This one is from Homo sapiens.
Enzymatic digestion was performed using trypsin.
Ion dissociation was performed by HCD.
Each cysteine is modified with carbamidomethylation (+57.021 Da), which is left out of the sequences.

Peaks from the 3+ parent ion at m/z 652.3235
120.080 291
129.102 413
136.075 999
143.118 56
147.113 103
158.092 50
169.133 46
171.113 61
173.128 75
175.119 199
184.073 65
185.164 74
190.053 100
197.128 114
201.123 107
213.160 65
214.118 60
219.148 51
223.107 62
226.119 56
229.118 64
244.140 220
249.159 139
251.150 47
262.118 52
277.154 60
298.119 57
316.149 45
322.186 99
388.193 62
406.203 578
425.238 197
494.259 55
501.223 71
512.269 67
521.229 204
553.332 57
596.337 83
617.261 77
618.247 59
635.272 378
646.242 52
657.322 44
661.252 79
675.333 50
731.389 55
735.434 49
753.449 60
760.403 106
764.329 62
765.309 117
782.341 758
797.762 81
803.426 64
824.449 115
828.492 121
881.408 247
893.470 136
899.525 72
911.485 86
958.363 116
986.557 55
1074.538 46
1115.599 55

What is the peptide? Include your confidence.
(carb)-DLKPVLDSYVFNDGSSR
Assignment confidence: 0.99
Runners-up: none found

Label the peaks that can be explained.
immonium F (120.080) | immonium Y (136.075) | y1-NH3 (158.092) | internal PV-CO (169.133) | y1 (175.119) | internal VL-CO (185.164) | internal PV (197.128) | internal LD-CO (201.123) | internal VL (213.160) | internal LD (229.118) | y2-H2O (244.140) | internal FN (262.118) | internal LDS (316.149) | y4-H2O (388.193) | y4 (406.203) | internal PVLD (425.238) | internal PVLDS (512.269) | y5 (521.229) | b5 (596.337) | y6-H2O (617.261) | y6-NH3 (618.247) | y6 (635.272) | internal PVLDSY (675.333) | y7-H2O (764.329) | y7-NH3 (765.309) | y7 (782.341) | b7 (824.449) | y8 (881.408) | b8-H2O (893.470) | b8 (911.485) | b9 (1074.538)